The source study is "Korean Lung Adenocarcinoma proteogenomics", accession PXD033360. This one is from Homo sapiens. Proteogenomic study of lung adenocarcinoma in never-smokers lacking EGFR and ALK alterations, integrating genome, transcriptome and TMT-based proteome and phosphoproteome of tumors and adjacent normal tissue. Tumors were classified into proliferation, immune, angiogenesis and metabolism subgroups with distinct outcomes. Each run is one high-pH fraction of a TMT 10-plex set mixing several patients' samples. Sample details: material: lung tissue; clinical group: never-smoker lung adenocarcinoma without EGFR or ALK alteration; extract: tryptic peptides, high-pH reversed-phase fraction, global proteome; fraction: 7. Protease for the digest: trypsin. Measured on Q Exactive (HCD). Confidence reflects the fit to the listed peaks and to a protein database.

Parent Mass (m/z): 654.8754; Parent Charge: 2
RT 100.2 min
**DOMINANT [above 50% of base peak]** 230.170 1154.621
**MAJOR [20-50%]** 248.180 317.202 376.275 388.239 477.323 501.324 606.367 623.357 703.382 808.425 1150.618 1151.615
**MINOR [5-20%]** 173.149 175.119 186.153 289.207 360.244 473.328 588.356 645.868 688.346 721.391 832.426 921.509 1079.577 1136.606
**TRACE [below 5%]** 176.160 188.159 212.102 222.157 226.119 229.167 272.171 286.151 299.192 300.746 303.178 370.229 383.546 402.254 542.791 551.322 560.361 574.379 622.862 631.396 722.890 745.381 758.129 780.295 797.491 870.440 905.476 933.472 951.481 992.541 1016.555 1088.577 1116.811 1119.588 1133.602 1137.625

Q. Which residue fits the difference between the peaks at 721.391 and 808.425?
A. Subtraction gives 87.034, which matches the residue mass of serine (S) (87.032).

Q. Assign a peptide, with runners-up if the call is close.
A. [+229.1629]-SALSDETK[+229.1629], 0.99

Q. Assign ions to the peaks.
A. [(230.170, "whole tag"), (289.207, "a1"), (317.202, "b1"), (360.244, "a2"), (370.229, "b2-H2O"), (376.275, "y1"), (388.239, "b2"), (473.328, "a3"), (477.323, "y2"), (501.324, "b3"), (560.361, "a4"), (588.356, "b4"), (606.367, "y3"), (645.868, "prec-H2O 2+"), (703.382, "b5"), (721.391, "y4"), (808.425, "y5"), (832.426, "b6"), (905.476, "a7"), (921.509, "y6"), (933.472, "b7"), (992.541, "y7")]

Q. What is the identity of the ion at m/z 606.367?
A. m/z 606.367 = y3; the last 3 residues (ETK), charge 1+.